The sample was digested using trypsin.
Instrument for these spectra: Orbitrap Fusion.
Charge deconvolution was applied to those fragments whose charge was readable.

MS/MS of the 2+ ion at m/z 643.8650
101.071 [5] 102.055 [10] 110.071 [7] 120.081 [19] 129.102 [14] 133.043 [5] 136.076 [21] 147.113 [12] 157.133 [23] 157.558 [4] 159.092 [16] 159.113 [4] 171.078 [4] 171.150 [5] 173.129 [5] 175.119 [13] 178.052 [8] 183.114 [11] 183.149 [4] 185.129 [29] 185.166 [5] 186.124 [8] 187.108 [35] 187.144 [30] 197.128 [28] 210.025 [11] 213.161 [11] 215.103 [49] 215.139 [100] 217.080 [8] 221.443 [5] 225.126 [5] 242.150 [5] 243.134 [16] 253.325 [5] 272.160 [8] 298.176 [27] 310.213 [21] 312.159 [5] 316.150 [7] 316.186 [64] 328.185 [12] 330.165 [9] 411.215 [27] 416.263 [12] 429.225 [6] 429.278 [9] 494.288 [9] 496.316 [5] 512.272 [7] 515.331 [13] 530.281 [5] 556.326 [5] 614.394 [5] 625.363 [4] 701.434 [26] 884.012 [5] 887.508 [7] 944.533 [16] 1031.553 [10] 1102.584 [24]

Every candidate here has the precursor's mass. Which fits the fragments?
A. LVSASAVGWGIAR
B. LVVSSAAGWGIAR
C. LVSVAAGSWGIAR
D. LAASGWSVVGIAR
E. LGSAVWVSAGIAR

Choose D, LAASGWSVVGIAR.

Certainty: very high
What each peak is:
  157.13 a(2)+
  159.09 W immonium
  175.12 y(1)+
  185.13 b(2)+
  242.15 int(GIA)
  416.26 y(4)+
  515.33 y(5)+
  614.39 y(6)+
  701.43 y(7)+
  887.51 y(8)+
  944.53 y(9)+
  1031.55 y(10)+
  1102.58 y(11)+